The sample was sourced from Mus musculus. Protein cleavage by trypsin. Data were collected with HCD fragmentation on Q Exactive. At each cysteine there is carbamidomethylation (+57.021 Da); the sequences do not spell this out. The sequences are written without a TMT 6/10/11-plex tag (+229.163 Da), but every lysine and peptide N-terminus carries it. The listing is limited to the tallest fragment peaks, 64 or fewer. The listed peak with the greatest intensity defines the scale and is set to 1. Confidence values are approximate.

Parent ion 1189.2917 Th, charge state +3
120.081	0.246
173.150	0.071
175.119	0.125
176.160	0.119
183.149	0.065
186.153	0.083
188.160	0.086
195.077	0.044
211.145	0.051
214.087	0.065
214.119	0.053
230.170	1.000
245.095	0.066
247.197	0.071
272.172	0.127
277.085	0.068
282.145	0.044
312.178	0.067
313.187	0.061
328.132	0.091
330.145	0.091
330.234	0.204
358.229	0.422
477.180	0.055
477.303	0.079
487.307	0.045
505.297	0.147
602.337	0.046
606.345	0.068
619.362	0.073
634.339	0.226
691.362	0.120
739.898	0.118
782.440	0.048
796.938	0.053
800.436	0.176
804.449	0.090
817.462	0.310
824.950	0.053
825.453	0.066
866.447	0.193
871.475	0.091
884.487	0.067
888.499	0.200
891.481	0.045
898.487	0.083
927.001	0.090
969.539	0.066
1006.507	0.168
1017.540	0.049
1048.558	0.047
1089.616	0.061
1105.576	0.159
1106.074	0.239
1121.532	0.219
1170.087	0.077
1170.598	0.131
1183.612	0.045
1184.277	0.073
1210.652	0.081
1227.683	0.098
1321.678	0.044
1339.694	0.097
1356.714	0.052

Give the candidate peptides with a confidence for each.
#1 QFEGLSDDKLGFGLEDEPLEAPTKEN (99%)

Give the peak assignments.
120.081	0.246 immonium F
173.150	0.071 ?
175.119	0.125 ?
176.160	0.119 ?
183.149	0.065 internal-PL-CO
186.153	0.083 ?
188.160	0.086 ?
195.077	0.044 ?
211.145	0.051 internal-PL
214.087	0.065 ?
214.119	0.053 ?
230.170	1.000 tag ion
245.095	0.066 ?
247.197	0.071 ?
272.172	0.127 ?
277.085	0.068 ?
282.145	0.044 ?
312.178	0.067 ?
313.187	0.061 ?
328.132	0.091 ?
330.145	0.091 ?
330.234	0.204 a1
358.229	0.422 b1
477.180	0.055 ?
477.303	0.079 a2
487.307	0.045 internal-KE
505.297	0.147 b2
602.337	0.046 y3-NH3
606.345	0.068 a3
619.362	0.073 y3
634.339	0.226 b3
691.362	0.120 b4
739.898	0.118 b9(2+)
782.440	0.048 ?
796.938	0.053 ?
800.436	0.176 y5-NH3
804.449	0.090 b5
817.462	0.310 y5
824.950	0.053 b11(2+)
825.453	0.066 b11(2+) isotope
866.447	0.193 ?
871.475	0.091 y6-NH3
884.487	0.067 ?
888.499	0.200 y6
891.481	0.045 b6
898.487	0.083 b12(2+)
927.001	0.090 b13(2+)
969.539	0.066 ?
1006.507	0.168 b7
1017.540	0.049 y7
1048.558	0.047 ?
1089.616	0.061 ?
1105.576	0.159 b16(2+)
1106.074	0.239 b16(2+) isotope
1121.532	0.219 b8
1170.087	0.077 b17(2+)
1170.598	0.131 b17(2+) isotope
1183.612	0.045 p-NH3(3+)
1184.277	0.073 ?
1210.652	0.081 y9-NH3
1227.683	0.098 y9
1321.678	0.044 ?
1339.694	0.097 b20(2+)
1356.714	0.052 y10

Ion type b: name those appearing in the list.
b1, b2, b3, b4, b5, b6, b7, b8, b9, b11, b12, b13, b16, b17 and b20.